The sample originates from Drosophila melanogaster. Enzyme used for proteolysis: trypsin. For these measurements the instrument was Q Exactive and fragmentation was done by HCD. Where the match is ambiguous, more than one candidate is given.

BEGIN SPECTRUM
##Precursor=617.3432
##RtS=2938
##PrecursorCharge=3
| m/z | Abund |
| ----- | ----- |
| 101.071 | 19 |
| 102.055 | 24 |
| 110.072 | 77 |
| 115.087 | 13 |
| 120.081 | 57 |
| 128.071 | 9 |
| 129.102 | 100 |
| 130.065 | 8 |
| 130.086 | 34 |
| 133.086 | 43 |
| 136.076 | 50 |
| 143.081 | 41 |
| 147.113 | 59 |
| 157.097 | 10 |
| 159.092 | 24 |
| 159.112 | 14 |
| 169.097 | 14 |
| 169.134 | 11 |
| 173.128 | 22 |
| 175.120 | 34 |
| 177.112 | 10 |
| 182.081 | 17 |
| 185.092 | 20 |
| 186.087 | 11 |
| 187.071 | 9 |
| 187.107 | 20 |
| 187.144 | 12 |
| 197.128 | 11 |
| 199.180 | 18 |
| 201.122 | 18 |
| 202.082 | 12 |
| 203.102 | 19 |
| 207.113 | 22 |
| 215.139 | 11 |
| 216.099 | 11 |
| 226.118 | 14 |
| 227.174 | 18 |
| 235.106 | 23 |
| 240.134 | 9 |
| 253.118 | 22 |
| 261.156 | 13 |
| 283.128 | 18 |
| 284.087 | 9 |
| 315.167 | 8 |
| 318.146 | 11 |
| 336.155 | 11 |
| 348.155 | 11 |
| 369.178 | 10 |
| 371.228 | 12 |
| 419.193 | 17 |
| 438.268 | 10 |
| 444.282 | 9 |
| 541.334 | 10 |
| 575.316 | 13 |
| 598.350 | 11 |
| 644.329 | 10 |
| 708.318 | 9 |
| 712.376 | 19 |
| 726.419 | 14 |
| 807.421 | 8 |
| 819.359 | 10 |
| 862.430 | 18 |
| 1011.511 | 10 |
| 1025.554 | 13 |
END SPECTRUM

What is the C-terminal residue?
That is lysine (K).

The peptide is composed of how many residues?
A total of 17 residues.

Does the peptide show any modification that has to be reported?
Modifications to report: none.

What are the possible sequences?
KGELLGQLGEIHSQVNK
ID confidence: confident, 99%

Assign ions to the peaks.
m/z 129.102: y1-H2O
m/z 110.072: imm(H)
m/z 147.113: y1
m/z 130.086: y1-NH3
m/z 102.055: imm(E)
m/z 712.376: y6
m/z 101.071: imm(Q)
m/z 726.419: b7
m/z 169.097: b2-NH3
m/z 575.316: y5
m/z 261.156: y2
m/z 1025.554: b10
m/z 598.350: b6
m/z 541.334: b5
m/z 1011.511: y9
m/z 315.167: b3

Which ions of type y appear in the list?
y1, y2, y5, y6 and y9.